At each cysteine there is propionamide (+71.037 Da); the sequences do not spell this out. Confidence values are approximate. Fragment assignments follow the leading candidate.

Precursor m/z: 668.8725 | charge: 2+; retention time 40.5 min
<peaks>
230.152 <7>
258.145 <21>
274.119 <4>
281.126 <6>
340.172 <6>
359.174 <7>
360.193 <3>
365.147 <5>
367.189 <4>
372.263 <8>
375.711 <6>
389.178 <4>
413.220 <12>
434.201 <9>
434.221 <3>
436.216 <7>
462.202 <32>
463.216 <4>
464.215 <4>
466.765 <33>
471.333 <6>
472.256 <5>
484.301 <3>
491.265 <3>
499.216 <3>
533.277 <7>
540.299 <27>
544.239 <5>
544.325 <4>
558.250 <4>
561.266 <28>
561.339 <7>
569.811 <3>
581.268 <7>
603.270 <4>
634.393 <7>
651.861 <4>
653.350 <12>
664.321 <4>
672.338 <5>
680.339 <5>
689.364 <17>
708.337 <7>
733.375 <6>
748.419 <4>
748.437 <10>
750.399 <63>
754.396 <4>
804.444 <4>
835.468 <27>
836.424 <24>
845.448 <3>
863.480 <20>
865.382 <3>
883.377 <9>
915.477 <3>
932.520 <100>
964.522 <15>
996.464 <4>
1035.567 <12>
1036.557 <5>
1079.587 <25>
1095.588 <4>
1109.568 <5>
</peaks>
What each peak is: 932.520 (y8+) | 466.765 (y8++) | 462.202 (internal PSNY) | 561.266 (internal PSNYV) | 835.468 (y7+) | 540.299 (y9++) | 1079.587 (y9+) | 258.145 (b3+) | 689.364 (internal PSNYVK) | 748.437 (y6+) | 372.263 (y3+) | 634.393 (y5+) | 230.152 (a3+) | 471.333 (y4+) | 365.147 (internal SNY) | 464.215 (internal SNYV)
Proposed peptide: SGIFPSNYVKPK
Confidence in the match: 99%
Runners-up: none
Mods: none
Molecular formula: C63H97N15O17
Theoretical neutral mass: 1335.7187 Da
Precursor error: +8.8 ppm
Explained intensity: 50%
Cleavages seen: 7 of 11
Neutral mass: 1335.730 Da
Stretches of unproven order: S1-I3, K10-K12

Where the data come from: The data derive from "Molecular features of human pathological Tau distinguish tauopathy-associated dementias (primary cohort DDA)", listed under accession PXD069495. Origin (species): Homo sapiens. Sample conditions: material: cerebral cortex; clinical group: chronic traumatic encephalopathy; extract: sarkosyl-insoluble fraction. The digestion used trypsin. Spectra from timsTOF Pro.